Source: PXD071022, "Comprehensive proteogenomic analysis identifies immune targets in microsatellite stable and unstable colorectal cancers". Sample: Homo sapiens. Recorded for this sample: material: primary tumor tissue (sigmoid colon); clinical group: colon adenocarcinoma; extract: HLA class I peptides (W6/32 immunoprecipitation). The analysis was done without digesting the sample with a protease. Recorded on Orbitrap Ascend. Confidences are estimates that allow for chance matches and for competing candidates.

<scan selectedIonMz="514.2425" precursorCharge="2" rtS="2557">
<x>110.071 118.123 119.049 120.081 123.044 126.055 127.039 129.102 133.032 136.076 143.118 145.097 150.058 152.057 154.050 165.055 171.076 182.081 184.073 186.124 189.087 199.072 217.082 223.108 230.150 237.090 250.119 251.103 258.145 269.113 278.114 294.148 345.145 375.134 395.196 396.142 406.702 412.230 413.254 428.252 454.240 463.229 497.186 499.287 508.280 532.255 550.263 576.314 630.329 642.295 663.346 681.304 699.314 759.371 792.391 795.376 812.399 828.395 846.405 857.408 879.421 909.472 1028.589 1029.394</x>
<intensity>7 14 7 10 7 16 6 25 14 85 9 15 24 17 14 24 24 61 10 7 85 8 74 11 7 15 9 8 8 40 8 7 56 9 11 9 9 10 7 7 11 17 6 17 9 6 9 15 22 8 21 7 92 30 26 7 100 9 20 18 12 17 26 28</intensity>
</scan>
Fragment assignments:
  136.08 Imm-Y
  182.08 y1
  269.11 y2
  759.37 b7
  630.33 b6
  846.41 b8
  499.29 b5
  828.40 b8-H2O
  251.10 y2-H2O
  258.15 b2
  428.25 b4
  230.15 a2
Putative peptide: KEAVAMESY
Assignment confidence: confident
Alternative assignments: none
PTMs: none | Molecular formula: C44H70N10O16S | Theoretical neutral mass: 1026.4692 Da | Precursor mass error: +1.2 ppm | Measured neutral mass: 1026.470 Da | Residues whose order the peaks leave open: K1-E2, A3-V4
Probable co-eluting peptide: SEIGKNYSM [z=2] - y1 150.06, b2 217.08, y2 237.09, y5 642.30, y6 699.31, b7 792.39, y7 812.40, b8 879.42